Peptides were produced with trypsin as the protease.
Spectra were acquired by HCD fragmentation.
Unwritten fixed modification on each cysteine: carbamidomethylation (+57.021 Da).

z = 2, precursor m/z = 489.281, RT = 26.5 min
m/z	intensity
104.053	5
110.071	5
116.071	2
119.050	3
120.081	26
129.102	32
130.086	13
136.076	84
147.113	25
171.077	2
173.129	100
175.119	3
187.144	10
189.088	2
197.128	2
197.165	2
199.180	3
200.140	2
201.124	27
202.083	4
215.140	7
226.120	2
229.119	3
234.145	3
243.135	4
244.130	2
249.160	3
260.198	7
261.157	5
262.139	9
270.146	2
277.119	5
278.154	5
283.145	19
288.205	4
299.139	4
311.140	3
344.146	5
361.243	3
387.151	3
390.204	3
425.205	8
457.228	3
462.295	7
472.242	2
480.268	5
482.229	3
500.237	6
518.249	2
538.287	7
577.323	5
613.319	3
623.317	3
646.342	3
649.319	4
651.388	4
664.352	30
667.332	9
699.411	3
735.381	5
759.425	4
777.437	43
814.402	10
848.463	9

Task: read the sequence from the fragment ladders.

The precursor's neutral mass is 976.547 Da, given m/z 489.281 and charge 2+.

y fragments, read from the C-terminus, starting with one water and one proton (19.018):
y1 147.113: +128.095 = K
y2 260.198: +113.085 = L/I
y3 361.243: +101.045 = T
y4 462.295: +101.052 = T
y5 577.323: +115.028 = D
y6 664.352: +87.029 = S
y7 777.437: +113.085 = L/I
Delta mass, final y ion to intact peptide (MH+): 200.12 = possibly L/I + S, or T + V

From these steps alone: <gap 200.12>LSDTTLK. L stands for leucine or isoleucine, which have the same mass.

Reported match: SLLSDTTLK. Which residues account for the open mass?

200.12: SL, 200.116 by calculation
The whole peptide comes to 976.544 Da, against 976.547 measured.

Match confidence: high
Marked peaks: 129.102 -> y1-H2O | 130.086 -> y1-NH3 | 147.113 -> y1 | 173.129 -> a2 | 187.144 -> internal-TL-CO | 197.128 -> internal-TL-H2O | 201.124 -> b2 | 215.140 -> internal-TL | 260.198 -> y2 | 361.243 -> y3 | 462.295 -> y4 | 577.323 -> y5 | 646.342 -> y6-H2O | 664.352 -> y6 | 759.425 -> y7-H2O | 777.437 -> y7